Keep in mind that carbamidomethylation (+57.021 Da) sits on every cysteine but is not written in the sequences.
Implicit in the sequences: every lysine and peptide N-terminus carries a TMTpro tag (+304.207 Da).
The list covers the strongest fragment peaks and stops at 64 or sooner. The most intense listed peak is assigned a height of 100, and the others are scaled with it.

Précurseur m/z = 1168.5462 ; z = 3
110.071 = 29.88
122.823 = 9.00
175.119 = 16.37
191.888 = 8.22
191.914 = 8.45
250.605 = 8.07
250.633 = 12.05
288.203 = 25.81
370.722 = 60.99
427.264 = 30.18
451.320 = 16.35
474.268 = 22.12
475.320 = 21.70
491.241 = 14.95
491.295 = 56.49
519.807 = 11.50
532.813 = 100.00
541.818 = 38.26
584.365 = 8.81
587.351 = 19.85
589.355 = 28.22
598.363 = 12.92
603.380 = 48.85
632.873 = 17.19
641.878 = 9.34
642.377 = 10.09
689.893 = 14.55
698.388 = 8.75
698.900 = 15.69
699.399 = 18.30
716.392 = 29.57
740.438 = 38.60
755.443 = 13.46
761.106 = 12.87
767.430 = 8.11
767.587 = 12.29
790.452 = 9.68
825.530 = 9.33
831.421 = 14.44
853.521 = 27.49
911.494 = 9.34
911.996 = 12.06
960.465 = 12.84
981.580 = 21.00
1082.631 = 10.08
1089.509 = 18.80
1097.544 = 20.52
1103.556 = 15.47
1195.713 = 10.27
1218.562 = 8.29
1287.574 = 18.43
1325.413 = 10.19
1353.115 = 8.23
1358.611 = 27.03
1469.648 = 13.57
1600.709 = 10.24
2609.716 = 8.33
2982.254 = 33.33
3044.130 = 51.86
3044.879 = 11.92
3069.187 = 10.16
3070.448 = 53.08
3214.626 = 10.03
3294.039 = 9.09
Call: AVQHLQTISNLS[+79.9663]ENQAS[+79.9663]EEEDELGELR
Assignment confidence: 0.80
Next best: AVQHLQTIS[+79.9663]NLSENQAS[+79.9663]EEEDELGELR (prob. 0.10)
The fragments leave the site open.
From protein: Protein phosphatase 1 regulatory subunit 1B (Ppp1r1b, Q60829)
Organism: Mus musculus
Neutral mass: 3502.617 Da
Identified fragments, assuming the first: 532.813 b(7)-H2O++; 370.722 b(4)++; 491.295 b(6)++; 603.380 b(3)+; 740.438 b(4)+; 541.818 b(7)++; 427.264 b(5)++; 110.071 imm H; 716.392 y(6)+; 589.355 b(8)-H2O++; 853.521 b(5)+; 1358.611 y(12)-H3PO4+; 288.203 y(2)+; 474.268 y(4)+; 475.320 b(2)+; 981.580 b(6)+; 587.351 y(5)+; 1089.509 y(9)+; 1287.574 y(11)-H3PO4+; 699.399 b(10)++ M+1; 632.873 b(9)-H2O++; 175.119 y(1)+; 698.900 b(10)++; 689.893 b(10)-H2O++; 831.421 y(7)+; 755.443 b(11)++; 598.363 b(8)++; 960.465 y(8)+; 911.996 b(14)-H3PO4++ M+1; 1195.713 b(8)+; 1600.709 y(14)-H3PO4+; 642.377 b(9)++ M+1; 1082.631 b(7)+; 911.494 b(14)-H3PO4++; 641.878 b(9)++; 825.530 a(5)+; 698.388 y(6)-H2O+; 1218.562 y(10)+

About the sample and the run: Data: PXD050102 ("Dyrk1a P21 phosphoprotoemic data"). Species: Mus musculus. The study characterises knock-in mice carrying a human autism-linked Dyrk1a frameshift mutation (I48K) and tests whether early chronic lithium treatment rescues their phenotypes. Whole-brain phospho-proteomes were compared between wild-type and mutant mice, vehicle- or lithium-treated, at postnatal day 21. Only two fraction runs are deposited, so each run likely holds several conditions. Sample conditions: material: whole brain; time: postnatal day 21; extract: phosphopeptide immunoaffinity enrichment. The digesting enzyme was trypsin. Spectra from Orbitrap Fusion, fragmentation method HCD.